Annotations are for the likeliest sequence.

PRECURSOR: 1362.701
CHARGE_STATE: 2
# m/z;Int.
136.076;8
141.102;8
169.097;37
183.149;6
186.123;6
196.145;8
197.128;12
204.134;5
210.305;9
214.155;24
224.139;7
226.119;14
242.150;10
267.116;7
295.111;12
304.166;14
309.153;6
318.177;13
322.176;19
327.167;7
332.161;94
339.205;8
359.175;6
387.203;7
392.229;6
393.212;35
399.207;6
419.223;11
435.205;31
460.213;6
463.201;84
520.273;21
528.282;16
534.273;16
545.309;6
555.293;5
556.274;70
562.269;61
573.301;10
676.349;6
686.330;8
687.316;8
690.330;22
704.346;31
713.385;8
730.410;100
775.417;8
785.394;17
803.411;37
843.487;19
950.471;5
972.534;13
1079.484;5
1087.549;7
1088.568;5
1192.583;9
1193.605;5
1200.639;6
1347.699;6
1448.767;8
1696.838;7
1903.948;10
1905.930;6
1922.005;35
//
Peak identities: y7 at 730.410, int(PAY) at 332.161, int(PAYM) at 463.201, b5-NH3 at 556.274, int(PAYMV) at 562.269, int(PA) at 169.097, b7 at 803.411, y17 at 1922.005, b4-NH3 at 393.212, b6 at 704.346, a2 at 214.155, y5 at 520.273, y8 at 843.487, b3-NH3 at 322.176, b7-H2O at 785.394, int(PQ) at 226.119, y9 at 972.534, y3 at 318.177, int(VP) at 197.128, int(YM) at 295.111, y4 at 419.223, b5 at 573.301, y17-H2O at 1903.948, b2 at 242.150, y13 at 1448.767, b6-H2O at 686.330, imm. Y at 136.076, a7 at 775.417, b6-NH3 at 687.316, y7-NH3 at 713.385, int(PA-CO) at 141.102, b3 at 339.205, b2-H2O at 224.139, y10 at 1087.549, int(YM-CO) at 267.116, int(PQT) at 327.167, a5 at 545.309, b4-H2O at 392.229, y11 at 1200.639, y2-H2O at 186.123, a6 at 676.349, y12 at 1347.699, int(PQT-H2O) at 309.153, b5-H2O at 555.293, y2 at 204.134, y21(2+) at 1193.605
Assignment: QLPAYMVPQTFTFLDELPLTTNGK (low, 50%); else QLPAYMVPQTFTFLDEIPLTTNGK (low, 50%)
I/L variants: identical fragment masses.
Neutral mass: 2723.387 Da

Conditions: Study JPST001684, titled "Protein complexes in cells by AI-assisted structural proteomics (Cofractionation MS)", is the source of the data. organism=Bacillus subtilis subsp. subtilis str. 168. Sample details: strain: 168. Digested with trypsin. MS used: Q Exactive.